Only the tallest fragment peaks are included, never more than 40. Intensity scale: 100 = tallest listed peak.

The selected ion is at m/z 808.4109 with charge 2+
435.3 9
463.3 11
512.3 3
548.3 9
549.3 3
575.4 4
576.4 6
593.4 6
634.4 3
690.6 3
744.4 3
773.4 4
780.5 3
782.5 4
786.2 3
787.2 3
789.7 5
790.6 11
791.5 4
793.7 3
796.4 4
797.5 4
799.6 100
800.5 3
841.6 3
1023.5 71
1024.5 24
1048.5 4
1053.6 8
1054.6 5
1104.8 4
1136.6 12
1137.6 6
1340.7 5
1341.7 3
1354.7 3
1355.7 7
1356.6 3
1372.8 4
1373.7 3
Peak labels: {"prec-H2O++": 799.6, "y(8)": 1023.5, "y(8) M+1": 1024.5, "y(9)": 1136.6, "b(4)-NH3": 463.3, "b(11)-NH3": 1355.7, "b(5)": 593.4, "b(5)-NH3": 576.4, "y(9) M+1": 1137.6, "y(11)": 1340.7, "b(11)": 1372.8, "b(5)-H2O": 575.4, "y(8)++": 512.3, "y(6)-NH3": 780.5, "y(5)": 634.4, "y(11) M+1": 1341.7, "b(11)-H2O": 1354.7, "y(12)++": 744.4, "b(11) M+1": 1373.7, "b(11)-NH3 M+1": 1356.6}
Interpretation: QFGFLPEYYNIPK (confidence 99%)
Chemical formula: C80H110N16O20 | Calculated monoisotopic mass: 1614.8082 Da

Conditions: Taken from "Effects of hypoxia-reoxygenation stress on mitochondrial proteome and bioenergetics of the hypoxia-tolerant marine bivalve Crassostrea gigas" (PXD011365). Biological source: Magallana gigas. Recorded for this sample: material: gill mitochondria; extract: phosphoprotein-enriched mitochondrial proteins. The protein sample was treated with trypsin for digestion. Fragment m/z values are accurate only to about 0.5.